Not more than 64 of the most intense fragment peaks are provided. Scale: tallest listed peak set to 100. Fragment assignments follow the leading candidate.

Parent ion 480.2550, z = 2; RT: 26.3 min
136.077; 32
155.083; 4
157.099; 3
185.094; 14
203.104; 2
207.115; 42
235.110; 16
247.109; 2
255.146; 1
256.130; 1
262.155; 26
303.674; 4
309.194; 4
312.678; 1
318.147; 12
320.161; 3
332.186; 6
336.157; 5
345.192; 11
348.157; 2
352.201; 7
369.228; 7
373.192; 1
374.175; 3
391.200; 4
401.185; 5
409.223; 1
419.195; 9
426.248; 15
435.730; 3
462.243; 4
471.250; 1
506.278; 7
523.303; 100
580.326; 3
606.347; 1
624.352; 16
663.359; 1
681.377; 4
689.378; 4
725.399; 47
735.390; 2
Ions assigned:
* 369.228 = y3 +PPR
* 426.248 = y4 +G
* 523.303 = y5 +P
* 262.155 = y5++
* 624.352 = y6 +T
* 312.678 = y6++
* 725.399 = y7 +T
* 235.110 = b2 +AY
* 336.157 = b3 +T
* 255.146 = y2-NH3
* 352.201 = y3-NH3
* 409.223 = y4-NH3
* 506.278 = y5-NH3
* 303.674 = y6-H2O++
* 435.730 = y8-H2O++
* 318.147 = b3-H2O
* 419.195 = b4-H2O
* 207.115 = a2
* 471.250 = prec-H2O++
* 155.083 = int(PG)
* 185.094 = int(TT-H2O)
* 203.104 = int(TT)
* 256.130 = int(TPG)
* 136.077 = immonium Y
Match: AYTTPGPPR (prob. 99%)
Mods: none; Molecular formula: C43H66N12O13; Calculated monoisotopic mass: 958.4872 Da; Matched intensity: 85%; Bond coverage: 5 of 8; Protein: Dipeptidase 2 (DPEP2, Q9H4A9); Taxon: Homo sapiens; Neutral mass: 958.495 Da; Order not shown by the fragments: A1-Y2, P7-R9

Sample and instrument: This one is from Homo sapiens. Fragment ions were generated by HCD.